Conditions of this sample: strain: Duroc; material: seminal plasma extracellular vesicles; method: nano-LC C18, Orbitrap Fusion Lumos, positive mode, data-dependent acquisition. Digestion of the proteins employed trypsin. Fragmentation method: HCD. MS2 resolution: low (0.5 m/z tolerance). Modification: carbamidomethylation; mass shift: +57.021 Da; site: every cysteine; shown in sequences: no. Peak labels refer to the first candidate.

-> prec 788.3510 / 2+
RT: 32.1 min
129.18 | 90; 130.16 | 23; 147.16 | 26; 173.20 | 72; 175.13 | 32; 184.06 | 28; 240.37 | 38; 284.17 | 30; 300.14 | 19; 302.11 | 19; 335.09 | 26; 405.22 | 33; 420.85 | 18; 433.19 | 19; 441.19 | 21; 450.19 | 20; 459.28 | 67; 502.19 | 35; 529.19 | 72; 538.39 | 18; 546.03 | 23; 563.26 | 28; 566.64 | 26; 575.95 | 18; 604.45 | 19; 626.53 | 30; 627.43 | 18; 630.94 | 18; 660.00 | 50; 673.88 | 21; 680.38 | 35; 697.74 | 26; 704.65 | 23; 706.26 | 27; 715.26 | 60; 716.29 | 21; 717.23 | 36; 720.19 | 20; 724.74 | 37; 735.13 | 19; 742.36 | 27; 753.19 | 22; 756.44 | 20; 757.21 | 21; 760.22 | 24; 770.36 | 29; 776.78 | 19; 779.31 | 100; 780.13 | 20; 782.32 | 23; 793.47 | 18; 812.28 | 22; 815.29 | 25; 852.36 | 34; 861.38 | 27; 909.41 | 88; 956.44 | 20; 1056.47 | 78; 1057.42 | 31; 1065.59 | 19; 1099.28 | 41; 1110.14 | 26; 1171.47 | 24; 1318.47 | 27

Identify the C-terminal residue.
Arginine, R.

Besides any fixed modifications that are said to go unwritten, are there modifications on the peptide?
None to report.

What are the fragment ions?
{"y1": 175.13, "y2": 335.09, "y4": 529.19, "y5": 715.26, "y6": 852.36, "y7": 909.41, "y8": 1056.47, "y9": 1171.47, "y10": 1318.47, "y10(2+)": 660.00, "b3": 405.22, "b7": 861.38, "b4-H2O": 502.19, "b6-H2O": 706.26, "precursor-H2O(2+)": 779.31, "y5 isotope": 716.29, "y8 isotope": 1057.42}

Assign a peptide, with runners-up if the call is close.
1. EKFDFGHWGHCR (99%)

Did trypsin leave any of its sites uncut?
The missed-cleavage count is 1, with no cut after K2.

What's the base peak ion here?
m/z 779.31, ion precursor-H2O(2+), the whole peptide after loss of water.

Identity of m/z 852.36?
m/z 852.36: y6, the last 6 residues (HWGHCR), charge 1+.